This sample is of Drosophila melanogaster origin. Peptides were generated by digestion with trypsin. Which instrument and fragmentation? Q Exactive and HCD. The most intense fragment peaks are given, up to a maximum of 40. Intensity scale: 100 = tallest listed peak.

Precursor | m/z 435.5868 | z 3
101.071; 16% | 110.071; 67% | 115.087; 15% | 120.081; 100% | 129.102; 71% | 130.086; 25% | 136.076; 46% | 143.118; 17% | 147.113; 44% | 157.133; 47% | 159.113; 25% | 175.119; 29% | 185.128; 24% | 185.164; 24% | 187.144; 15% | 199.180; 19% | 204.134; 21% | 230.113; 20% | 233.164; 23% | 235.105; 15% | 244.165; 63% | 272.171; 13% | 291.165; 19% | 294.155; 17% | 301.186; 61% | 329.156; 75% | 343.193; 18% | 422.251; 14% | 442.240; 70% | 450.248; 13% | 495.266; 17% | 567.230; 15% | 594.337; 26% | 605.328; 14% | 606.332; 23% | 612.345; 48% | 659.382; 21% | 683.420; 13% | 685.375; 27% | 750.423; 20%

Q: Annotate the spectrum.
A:
y1 +K: 147.113
y2 +G: 204.134
y3 +P: 301.186
y5 +GH: 495.266
y6 +V: 594.337
y8 +GV: 750.423
b3 +RGD: 329.156
b4 +I: 442.240
b6 +IG: 612.345
y1-18: 129.102
y1-17: 130.086
internal VGH: 294.155
imm H: 110.071

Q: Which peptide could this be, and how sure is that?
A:
1. RGDIIGVVGHPGK, probability 0.99

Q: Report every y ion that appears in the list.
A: y1, y2, y3, y5, y6 and y8.

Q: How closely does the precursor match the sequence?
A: Calculated m/z: 435.5860; error: +1.9 ppm.